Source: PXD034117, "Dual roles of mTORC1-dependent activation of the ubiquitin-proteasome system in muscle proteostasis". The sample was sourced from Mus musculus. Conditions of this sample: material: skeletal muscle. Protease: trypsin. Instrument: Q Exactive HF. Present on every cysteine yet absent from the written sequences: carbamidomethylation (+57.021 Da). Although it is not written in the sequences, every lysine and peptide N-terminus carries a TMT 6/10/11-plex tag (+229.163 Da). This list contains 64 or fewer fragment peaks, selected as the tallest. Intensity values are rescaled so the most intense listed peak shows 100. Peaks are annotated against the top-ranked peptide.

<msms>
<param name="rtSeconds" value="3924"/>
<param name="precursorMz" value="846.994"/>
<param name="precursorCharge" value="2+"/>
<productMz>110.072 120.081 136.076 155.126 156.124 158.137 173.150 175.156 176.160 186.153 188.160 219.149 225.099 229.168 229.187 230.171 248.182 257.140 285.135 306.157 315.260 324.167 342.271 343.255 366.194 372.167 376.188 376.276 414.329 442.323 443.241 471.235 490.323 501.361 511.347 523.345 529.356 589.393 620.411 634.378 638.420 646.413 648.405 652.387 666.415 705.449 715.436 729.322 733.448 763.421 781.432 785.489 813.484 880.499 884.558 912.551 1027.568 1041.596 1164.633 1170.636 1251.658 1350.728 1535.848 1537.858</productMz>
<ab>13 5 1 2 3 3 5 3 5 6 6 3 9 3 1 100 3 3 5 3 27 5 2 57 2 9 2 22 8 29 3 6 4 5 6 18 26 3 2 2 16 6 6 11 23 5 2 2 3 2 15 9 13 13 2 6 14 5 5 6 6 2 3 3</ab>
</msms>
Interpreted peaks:
y_1+ 376.276
y_2+ 523.345
y_3+ 652.387
y_4+ 781.432
y_5+ 880.499
y_6+ 1027.568
y_7+ 1164.633
y_8+ 1251.658
y_9+ 1350.728
b_1+ 343.255
b_2+ 442.323
b_3+ 529.356
b_4+ 666.415
b_5+ 813.484
b_6+ 912.551
b_7+ 1041.596
b_8+ 1170.636
y_3-H2O+ 634.378
y_4-H2O+ 763.421
b_3-H2O+ 511.347
b_4-H2O+ 648.405
a_1+ 315.260
a_2+ 414.329
a_3+ 501.361
a_4+ 638.420
a_5+ 785.489
a_6+ 884.558
int(SH) 225.099
int(HF-CO) 257.140
int(HF) 285.135
int(VSH-H2O) 306.157
int(VSH) 324.167
int(SHF) 372.167
int(FVE) 376.188
int(VSHF) 471.235
Imm-H 110.072
Imm-F 120.081
whole tag 230.171
Peptide call: LVSHFVEEFK
Probability correct: 0.99
Modifications: only the fixed ones
Formula: C75[13C]8H127N15[15N]2O20
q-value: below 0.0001
Observed mass: 1691.973 Da
Order not shown by the fragments: none